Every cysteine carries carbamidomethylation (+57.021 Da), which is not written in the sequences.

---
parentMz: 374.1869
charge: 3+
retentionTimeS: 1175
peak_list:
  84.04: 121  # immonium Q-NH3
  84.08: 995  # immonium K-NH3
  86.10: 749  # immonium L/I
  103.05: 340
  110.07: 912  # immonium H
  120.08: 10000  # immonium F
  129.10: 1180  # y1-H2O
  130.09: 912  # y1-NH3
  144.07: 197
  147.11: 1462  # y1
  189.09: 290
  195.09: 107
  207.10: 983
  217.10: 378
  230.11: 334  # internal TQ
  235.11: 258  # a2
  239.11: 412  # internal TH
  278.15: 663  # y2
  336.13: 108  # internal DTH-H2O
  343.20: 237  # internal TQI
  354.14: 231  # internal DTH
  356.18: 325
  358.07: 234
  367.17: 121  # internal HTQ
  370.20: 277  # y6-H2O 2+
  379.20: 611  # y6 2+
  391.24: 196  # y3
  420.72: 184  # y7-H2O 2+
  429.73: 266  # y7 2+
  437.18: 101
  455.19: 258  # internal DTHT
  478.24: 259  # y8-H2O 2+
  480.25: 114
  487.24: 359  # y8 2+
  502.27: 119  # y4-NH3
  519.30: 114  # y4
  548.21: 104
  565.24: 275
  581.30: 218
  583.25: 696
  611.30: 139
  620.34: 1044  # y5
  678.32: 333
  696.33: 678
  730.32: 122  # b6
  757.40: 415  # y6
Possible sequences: {"FDTHTQIMK": "99%"}
Elemental formula: C49H77N13O15S
Theoretical neutral mass: 1119.5383 Da
Precursor error: +0.5 ppm
Protein: Adenosine deaminase domain-containing protein (SMACR_07113, A0A8S8ZWW9)
Measured neutral mass: 1119.539 Da
Order not fixed by the main ion series: none

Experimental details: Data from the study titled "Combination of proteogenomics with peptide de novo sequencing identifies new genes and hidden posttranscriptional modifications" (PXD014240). The sample was obtained from Sordaria macrospora. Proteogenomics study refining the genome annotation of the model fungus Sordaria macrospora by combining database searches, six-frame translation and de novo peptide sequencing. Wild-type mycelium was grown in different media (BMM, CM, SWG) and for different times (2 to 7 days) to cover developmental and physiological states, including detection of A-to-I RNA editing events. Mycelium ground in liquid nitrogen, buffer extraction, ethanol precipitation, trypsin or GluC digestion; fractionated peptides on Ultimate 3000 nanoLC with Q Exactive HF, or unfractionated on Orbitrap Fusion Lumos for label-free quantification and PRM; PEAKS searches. The sample: strain: R19027 (wild type); genotype: wild type; genome: PRJNA391581; material: mycelium; time: 7 days; medium: BMM liquid medium; method: trypsin digestion, pH 8. Protease: trypsin.